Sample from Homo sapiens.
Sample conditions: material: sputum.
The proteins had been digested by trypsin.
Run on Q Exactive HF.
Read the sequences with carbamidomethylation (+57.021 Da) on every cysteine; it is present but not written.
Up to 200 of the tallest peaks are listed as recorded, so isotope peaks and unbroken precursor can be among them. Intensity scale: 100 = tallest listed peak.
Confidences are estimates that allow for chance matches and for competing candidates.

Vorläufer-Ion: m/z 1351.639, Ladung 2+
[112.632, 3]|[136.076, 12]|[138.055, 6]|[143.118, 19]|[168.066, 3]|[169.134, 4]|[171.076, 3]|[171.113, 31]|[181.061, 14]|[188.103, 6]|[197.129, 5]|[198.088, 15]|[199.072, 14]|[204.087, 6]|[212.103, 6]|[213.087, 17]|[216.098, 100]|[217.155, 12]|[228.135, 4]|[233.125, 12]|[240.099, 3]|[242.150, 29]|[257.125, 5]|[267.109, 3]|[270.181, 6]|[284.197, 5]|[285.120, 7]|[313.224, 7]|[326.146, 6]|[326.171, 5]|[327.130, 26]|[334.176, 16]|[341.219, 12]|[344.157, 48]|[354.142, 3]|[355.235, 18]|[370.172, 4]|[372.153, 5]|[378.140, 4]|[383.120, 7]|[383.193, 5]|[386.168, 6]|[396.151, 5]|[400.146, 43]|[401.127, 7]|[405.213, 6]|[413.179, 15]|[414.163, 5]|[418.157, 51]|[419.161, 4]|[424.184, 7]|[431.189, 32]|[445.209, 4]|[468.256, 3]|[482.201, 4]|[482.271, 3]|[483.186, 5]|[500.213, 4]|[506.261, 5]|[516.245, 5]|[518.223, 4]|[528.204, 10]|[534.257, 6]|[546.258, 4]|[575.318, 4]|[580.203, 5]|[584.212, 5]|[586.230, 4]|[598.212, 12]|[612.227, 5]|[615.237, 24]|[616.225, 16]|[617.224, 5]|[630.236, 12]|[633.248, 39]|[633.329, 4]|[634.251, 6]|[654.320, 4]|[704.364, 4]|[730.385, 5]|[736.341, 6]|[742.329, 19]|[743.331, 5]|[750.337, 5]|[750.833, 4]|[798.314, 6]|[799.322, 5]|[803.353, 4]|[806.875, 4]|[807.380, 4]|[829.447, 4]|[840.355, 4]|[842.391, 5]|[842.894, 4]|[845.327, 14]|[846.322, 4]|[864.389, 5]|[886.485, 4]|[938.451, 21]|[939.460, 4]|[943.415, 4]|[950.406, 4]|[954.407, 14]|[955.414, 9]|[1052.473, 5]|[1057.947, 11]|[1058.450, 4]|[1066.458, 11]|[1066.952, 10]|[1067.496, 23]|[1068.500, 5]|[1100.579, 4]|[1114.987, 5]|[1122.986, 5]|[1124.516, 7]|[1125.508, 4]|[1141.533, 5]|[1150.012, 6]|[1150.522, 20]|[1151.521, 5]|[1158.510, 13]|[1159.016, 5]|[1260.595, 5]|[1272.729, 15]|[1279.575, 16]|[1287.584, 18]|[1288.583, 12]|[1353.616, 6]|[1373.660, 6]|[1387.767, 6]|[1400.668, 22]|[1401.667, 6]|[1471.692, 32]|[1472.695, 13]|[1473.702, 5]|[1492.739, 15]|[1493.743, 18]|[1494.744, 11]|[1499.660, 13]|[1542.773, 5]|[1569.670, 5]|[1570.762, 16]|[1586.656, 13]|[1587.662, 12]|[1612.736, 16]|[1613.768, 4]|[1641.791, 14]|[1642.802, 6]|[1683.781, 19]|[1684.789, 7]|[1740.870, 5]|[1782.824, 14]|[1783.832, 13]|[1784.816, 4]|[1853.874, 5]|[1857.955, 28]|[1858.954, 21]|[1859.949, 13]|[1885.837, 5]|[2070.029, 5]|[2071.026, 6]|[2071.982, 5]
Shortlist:
- SQQSSDPDPNCVDRPVEGYLAVAVV (prob. 0.99)
Share of listed intensity explained: 47%
Bond coverage: 13 of 24
Organism: Homo sapiens
Observed mass: 2701.263 Da
Termini: one end was not made by the enzyme
Explained peaks: 136.076: immonium Y; 188.103: a2; 198.088: b2-H2O; 199.072: b2-NH3; 216.098: b2; 217.155: y2; 242.150: AVA internal; 270.181: y3-H2O; 284.197: LAV internal; 326.146: b3-H2O; 326.171: PVE internal; 327.130: b3-NH3; 334.176: GYL internal; 341.219: AVAV internal; 344.157: b3; 355.235: LAVA internal; 383.193: PVEG internal; 405.213: GYLA internal; 413.179: b4-H2O; 414.163: b4-NH3; 418.157: QSSD internal; 419.161: QSSD internal 13C; 424.184: PDPN internal; 431.189: b4; 468.256: VDRP internal; 482.271: RPVE internal; 500.213: b5-H2O; 518.223: b5; 546.258: PVEGY internal; 584.212: PDPNC internal; 586.230: PNCVD internal; 615.237: b6-H2O; 616.225: b6-NH3; 617.224: b6-NH3 13C; 633.248: b6; 634.251: b6 13C; 742.329: PNCVDR internal; 743.331: PNCVDR internal 13C; 845.327: b8; 1057.947: b19-NH3++; 1058.450: b19-NH3++ 13C; 1066.458: b19++; 1066.952: b19++ 13C; 1122.986: b20++; 1150.012: b21-NH3++; 1158.510: b21++; 1159.016: b21++ 13C; 1272.729: y12; 1387.767: y13; 1586.656: b14; 1587.662: b14 13C; 1857.955: y17; 1858.954: y17 13C; 1859.949: y17 13C2; 2070.029: y19; 2071.026: y19 13C